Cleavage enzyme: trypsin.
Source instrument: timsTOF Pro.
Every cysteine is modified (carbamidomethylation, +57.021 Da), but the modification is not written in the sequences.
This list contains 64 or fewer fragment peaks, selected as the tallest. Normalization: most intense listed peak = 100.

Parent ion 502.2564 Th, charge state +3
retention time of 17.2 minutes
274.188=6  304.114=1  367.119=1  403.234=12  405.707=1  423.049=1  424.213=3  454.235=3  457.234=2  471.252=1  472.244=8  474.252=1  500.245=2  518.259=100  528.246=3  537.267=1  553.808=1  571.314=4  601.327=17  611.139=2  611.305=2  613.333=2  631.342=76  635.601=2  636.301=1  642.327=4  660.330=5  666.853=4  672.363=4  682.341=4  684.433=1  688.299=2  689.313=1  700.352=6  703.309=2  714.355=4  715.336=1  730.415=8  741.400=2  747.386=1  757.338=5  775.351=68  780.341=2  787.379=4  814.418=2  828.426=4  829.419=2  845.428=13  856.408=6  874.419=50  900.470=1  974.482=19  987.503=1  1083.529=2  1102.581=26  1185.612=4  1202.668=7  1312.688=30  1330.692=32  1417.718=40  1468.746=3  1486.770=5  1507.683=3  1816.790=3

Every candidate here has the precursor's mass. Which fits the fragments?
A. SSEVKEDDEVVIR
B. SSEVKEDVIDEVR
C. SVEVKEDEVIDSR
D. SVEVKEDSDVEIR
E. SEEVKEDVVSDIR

Candidate B. The b and y ions that match come to 10 for A, 15 for B, 3 for C, 5 for D and 2 for E.

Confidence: 0.99
Ion assignments: y2 +VR (274.188), y3 +E (403.234), y4 +D (518.259), y5 +I (631.342), y6 +V (730.415), y8 +ED (974.482), y9 +K (1102.581), y10(2+) +V (601.327), y11 +E (1330.692), y12 +S (1417.718), b3 +SSE (304.114), b6 +VKE (660.330), b7 +D (775.351), b8 +V (874.419), b9 +I (987.503), y4-H2O (500.245), y5-H2O (613.333), y11-H2O (1312.688), y12-H2O(2+) (700.352), b7-H2O (757.338), b8-H2O (856.408), int. EDVI (457.234), int. VKED (472.244)